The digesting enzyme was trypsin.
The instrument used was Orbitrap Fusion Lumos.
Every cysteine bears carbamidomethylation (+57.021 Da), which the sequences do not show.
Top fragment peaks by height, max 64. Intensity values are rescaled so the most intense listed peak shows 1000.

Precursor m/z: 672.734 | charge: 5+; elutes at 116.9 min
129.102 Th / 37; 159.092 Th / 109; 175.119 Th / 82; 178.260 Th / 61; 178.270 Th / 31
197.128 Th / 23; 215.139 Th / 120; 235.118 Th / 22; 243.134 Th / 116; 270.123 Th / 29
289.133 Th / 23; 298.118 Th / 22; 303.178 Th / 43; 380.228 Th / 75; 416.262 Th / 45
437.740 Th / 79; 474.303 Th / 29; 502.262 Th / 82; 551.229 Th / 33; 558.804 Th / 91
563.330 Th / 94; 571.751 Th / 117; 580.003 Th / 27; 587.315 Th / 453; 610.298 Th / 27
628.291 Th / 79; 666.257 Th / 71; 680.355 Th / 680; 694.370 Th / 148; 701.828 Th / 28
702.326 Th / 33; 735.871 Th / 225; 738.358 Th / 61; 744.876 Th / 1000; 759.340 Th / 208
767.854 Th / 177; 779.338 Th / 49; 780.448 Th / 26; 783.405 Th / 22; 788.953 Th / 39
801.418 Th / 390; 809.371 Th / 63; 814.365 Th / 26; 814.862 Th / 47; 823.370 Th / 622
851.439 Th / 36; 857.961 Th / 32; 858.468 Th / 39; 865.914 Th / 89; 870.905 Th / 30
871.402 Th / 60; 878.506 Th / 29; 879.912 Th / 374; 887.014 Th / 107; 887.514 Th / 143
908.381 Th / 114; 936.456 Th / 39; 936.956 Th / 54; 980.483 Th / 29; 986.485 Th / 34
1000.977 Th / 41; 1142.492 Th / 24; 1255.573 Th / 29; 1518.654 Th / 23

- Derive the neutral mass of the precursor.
  Taking the proton mass 1.00728 off the m/z and then multiplying by 5 gives 3358.634 Da.

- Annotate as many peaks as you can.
  y1 +R = 175.119, y4 +LSV = 474.303, y6(2+) +RE = 380.228, y7(2+) +D = 437.740, y8(2+) +E = 502.262, y9(2+) +L = 558.804, y10(2+) +G = 587.315, y11(2+) +W = 680.355, y12(2+) +E = 744.876, y13(2+) +I = 801.418, y14(2+) +L = 857.961, b2 +KC = 289.133, b4 +FD = 551.229, b5 +D = 666.257, b6 +I = 779.338, b7 +E = 908.381, b9 +PH = 1142.492, b9(2+) = 571.751, b10 +I = 1255.573, b10(2+) = 628.291, b11(2+) +F = 701.828, b12(2+) +D = 759.340, b13(2+) +Q = 823.370, b14(2+) +L = 879.912, b15(2+) +I = 936.456, b16(2+) +E = 1000.977, y8-NH3 = 986.485, y12-H2O(2+) = 735.871, b13-H2O(2+) = 814.365, b13-NH3(2+) = 814.862, b14-H2O(2+) = 870.905, b14-NH3(2+) = 871.402, IE-CO internal = 215.139, PH internal = 235.118, IE internal = 243.134, PHIFD internal = 610.298, PHIFDQ internal = 738.358, W immonium = 159.092, b11(2+) isotope = 702.326, y14(2+) isotope = 858.468, b15(2+) isotope = 936.956

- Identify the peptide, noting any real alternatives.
  1) KCFDDIEPHIFDQLIEWGLEDRELSVR (99%)

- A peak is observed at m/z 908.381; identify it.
  Ion b7 is the peak at m/z 908.381: the first 7 residues (KCFDDIE), charge 1+.

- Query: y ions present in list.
  y1, y4, y6, y7, y8, y9, y10, y11, y12, y13 and y14.

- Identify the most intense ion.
  The peak at m/z 744.876 is the ion y12(2+), which here means the last 12 residues (EWGLEDRELSVR), charge 2+.

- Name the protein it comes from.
  Condensin complex subunit 3 (YCG1, Q06680), residues 266 to 292.